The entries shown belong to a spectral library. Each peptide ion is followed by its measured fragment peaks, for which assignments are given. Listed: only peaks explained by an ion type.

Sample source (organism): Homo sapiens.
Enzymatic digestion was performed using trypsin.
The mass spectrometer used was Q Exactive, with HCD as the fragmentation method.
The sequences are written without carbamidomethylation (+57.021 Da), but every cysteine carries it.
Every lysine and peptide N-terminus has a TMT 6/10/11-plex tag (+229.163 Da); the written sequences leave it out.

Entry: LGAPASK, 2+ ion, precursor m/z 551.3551
169.098: 14 "internal AP"
230.170: 1000 "tag ion"
315.259: 200 "a1"
343.254: 218 "b1"
372.281: 13 "a2"
376.275: 229 "y1"
400.276: 344 "b2"
443.318: 244 "a3"
463.308: 161 "y2"
471.313: 438 "b3"
534.345: 71 "y3"
542.348: 16 "precursor-H2O++"
568.367: 14 "b4"
611.408: 18 "a5"
613.387: 37 "y4-H2O"
631.398: 713 "y4"
639.401: 70 "b5"
702.436: 86 "y5"
726.435: 43 "b6"
759.456: 335 "y6"
Estimated confidence: 0.99

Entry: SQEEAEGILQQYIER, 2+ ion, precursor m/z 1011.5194
136.076: 55 "imm(Y)"
175.119: 564 "y1"
230.170: 1000 "tag ion"
242.150: 122 "internal LQ"
257.125: 47 "internal QQ"
258.108: 45 "internal QE"
277.155: 46 "internal YI"
287.135: 45 "y2-NH3"
289.207: 234 "a1"
292.129: 53 "internal QY"
304.162: 51 "y2"
317.202: 362 "b1"
370.209: 55 "internal LQQ"
417.243: 48 "y3"
417.269: 177 "a2"
420.188: 44 "internal QQY"
445.261: 326 "b2"
546.308: 213 "a3"
574.304: 329 "b3"
580.309: 131 "y4"
675.352: 167 "a4"
691.341: 51 "y5-NH3"
703.346: 524 "b4"
708.367: 147 "y5"
774.383: 336 "b5"
836.423: 120 "y6"
875.429: 131 "a6"
903.425: 391 "b6"
949.509: 166 "y7"
960.447: 696 "b7"
1002.519: 217 "precursor-H2O++"
1045.537: 96 "a8"
1062.601: 105 "y8"
1073.530: 569 "b8"
1119.614: 647 "y9"
1186.620: 335 "b9"
1248.661: 191 "y10"
1314.667: 115 "b10"
1319.699: 497 "y11"
1448.735: 294 "y12"
1577.784: 171 "y13"
1688.810: 97 "y14-NH3"
1705.840: 57 "y14"
Estimated confidence: 0.99

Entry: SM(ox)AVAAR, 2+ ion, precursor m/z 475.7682
158.092: 71 "y1-NH3"
175.119: 196 "y1"
229.129: 48 "y2-NH3"
230.170: 112 "tag ion"
246.156: 11 "y2"
289.207: 113 "a1"
300.167: 22 "y3-NH3"
317.204: 53 "b1"
400.240: 32 "b2-CH4SO"
416.260: 17 "y4"
443.769: 1000 "precursor-CH4SO++"
471.276: 116 "b3-CH4SO"
487.299: 34 "y5"
535.276: 30 "b3"
570.344: 178 "b4-CH4SO"
634.343: 21 "b4"
641.382: 133 "b5-CH4SO"
705.382: 30 "b5"
712.424: 34 "b6-CH4SO"
Estimated confidence: 0.99

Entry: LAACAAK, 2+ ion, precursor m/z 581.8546
230.170: 1000 "tag ion"
303.113: 18 "internal AAC"
315.260: 143 "a1"
343.254: 207 "b1"
376.275: 354 "y1"
414.292: 203 "b2"
447.312: 143 "y2"
485.328: 143 "b3"
518.352: 109 "y3"
617.364: 54 "a4"
645.360: 97 "b4"
678.382: 81 "y4"
688.403: 24 "a5"
716.396: 86 "b5"
749.416: 106 "y5"
787.430: 72 "b6"
820.456: 153 "y6"
Estimated confidence: 0.99